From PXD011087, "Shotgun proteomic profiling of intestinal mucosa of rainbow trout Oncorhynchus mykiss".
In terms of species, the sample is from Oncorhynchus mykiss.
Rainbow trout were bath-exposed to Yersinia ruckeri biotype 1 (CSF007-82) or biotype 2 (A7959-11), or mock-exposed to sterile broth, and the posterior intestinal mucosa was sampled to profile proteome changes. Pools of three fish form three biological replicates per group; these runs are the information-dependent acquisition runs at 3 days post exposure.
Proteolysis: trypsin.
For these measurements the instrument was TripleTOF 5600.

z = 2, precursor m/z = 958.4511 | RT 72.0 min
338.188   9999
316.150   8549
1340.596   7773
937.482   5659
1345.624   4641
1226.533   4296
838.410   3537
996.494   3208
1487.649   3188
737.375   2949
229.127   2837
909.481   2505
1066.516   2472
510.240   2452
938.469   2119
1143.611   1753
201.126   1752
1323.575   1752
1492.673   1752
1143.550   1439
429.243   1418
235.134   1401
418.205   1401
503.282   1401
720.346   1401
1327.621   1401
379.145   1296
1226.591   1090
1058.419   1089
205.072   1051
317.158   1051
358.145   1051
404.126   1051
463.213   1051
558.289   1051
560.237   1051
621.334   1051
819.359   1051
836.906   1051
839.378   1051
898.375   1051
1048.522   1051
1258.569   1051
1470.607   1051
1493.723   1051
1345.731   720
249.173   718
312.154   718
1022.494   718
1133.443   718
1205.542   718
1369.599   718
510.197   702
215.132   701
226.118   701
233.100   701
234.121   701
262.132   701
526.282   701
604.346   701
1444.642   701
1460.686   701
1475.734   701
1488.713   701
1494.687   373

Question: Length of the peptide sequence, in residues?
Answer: Number of residues: 16.

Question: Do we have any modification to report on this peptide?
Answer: Yes. On the peptide: carbamidomethylation on C7.

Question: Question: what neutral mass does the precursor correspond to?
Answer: Mass (neutral) 1914.888 Da, computed as (m/z − 1.00728) × 2.

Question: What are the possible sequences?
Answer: SLDLFNC[+57.0215]EVTNLGDYR
Match probability: 0.99

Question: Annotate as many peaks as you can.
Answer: y2 338.19 | y4 510.24 | y7 838.41 | y8 937.48 | y9 1066.52 | y10 1226.53 | y11 1340.60 | y12 1487.65 | b2 201.13 | b3 316.15 | y9-H2O 1048.52 | y11-NH3 1323.58 | y12-NH3 1470.61 | b5-H2O 558.29 | NC[+57.0215]E internal 404.13

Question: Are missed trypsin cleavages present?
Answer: Zero missed sites.